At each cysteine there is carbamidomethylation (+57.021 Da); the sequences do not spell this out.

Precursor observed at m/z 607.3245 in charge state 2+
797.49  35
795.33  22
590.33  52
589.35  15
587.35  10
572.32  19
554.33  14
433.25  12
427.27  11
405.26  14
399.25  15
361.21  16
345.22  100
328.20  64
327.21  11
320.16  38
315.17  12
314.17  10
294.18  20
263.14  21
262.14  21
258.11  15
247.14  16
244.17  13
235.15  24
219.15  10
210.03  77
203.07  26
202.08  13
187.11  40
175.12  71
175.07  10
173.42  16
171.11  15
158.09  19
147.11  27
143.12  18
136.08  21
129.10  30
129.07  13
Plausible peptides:
  SDVDPINTKPK | strong, 95%
Mods: none | Chemical formula: C52H88N14O19 | Calculated monoisotopic mass: 1212.6350 Da | Mass error: -0.5 ppm | Matched intensity: 18% | Precursor neutral mass: 1212.634 Da
Annotated peaks:
y1-H2O	129.10
y1	147.11
a2	175.07
b2	203.07
y2	244.17
y5++	294.18
y7++	399.25
y5	587.35
y7	797.49

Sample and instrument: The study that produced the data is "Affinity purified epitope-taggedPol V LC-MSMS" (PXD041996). Sampled organism(s): Arabidopsis thaliana. Sample details: strain: T87 cell line; material: cultured cells; genotype: stably expressing 3xFLAG-10xHis-NRPE1 and GFP; extract: anti-FLAG affinity purified Pol V complex; medium: JPL3 medium. The digest was prepared with trypsin. Note that the data were acquired on Q Exactive with HCD fragmentation.